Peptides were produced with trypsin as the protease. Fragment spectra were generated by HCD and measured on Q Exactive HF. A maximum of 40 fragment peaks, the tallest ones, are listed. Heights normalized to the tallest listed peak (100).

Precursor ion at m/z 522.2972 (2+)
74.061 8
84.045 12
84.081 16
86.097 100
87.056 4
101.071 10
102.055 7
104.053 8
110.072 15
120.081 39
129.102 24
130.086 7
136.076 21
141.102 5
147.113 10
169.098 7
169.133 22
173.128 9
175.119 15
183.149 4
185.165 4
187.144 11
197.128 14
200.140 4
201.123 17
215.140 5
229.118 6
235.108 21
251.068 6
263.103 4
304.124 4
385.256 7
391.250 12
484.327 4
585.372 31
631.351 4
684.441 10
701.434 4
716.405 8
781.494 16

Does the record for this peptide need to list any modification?
Nope.

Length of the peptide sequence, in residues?
9 amino acid residues.

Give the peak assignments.
86.097,imm. L/I
120.081,imm. F
585.372,y5
169.133,internal PV-CO
235.108,a2
201.123,internal VT
781.494,y7
175.119,y1
197.128,internal PV
391.250,y7(2+)
684.441,y6
173.128,internal VT-CO
74.061,imm. T
385.256,y3
263.103,b2
484.327,y4

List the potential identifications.
DFPVTVPLR, 0.99

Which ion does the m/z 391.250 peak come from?
m/z 391.250 is due to y7(2+), that is, the last 7 residues (PVTVPLR), charge 2+.

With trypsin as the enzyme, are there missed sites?
Missed sites: 0.

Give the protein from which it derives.
ZP domain-containing protein (pdam_00019563, A0A3M6UFF7, Pocillopora damicornis), residues 218 to 226; the same sequence is also encoded elsewhere (other genes: 1).

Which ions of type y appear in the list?
y1, y3, y4, y5, y6 and y7.